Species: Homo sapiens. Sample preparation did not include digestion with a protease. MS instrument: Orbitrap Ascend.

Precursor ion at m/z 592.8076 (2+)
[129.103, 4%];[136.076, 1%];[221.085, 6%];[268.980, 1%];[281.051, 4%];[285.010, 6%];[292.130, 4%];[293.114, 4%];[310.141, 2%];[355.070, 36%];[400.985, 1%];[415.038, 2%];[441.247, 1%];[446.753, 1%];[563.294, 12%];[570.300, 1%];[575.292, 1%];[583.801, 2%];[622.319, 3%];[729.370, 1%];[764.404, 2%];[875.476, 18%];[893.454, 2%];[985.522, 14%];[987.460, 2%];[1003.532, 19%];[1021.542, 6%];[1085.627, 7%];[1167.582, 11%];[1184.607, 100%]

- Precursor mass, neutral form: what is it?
  M = (m/z − 1.00728) × 2 = 1183.601 Da.

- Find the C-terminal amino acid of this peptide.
  That is tyrosine (Y).

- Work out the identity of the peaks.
  310.141: y2+, 622.319: y5+, 893.454: y7+, 1021.542: y8+, 563.294: b4+, 875.476: b7+, 1003.532: b8+, 292.130: y2-H2O+, 293.114: y2-NH3+, 729.370: b6-H2O+, 985.522: b8-H2O+, 583.801: prec-H2O++, 1184.607: prec+, 441.247: int PSKQ, 136.076: immonium Y

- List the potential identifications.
  YKRDPSKQY
ID confidence: almost certain
Could also be: none in contention

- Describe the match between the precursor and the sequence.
  Theory gives m/z 592.8066; the error is then +1.8 ppm.

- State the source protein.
  Proliferation-associated protein 2G4 (PA2G4, Q9UQ80), residues 247 to 255.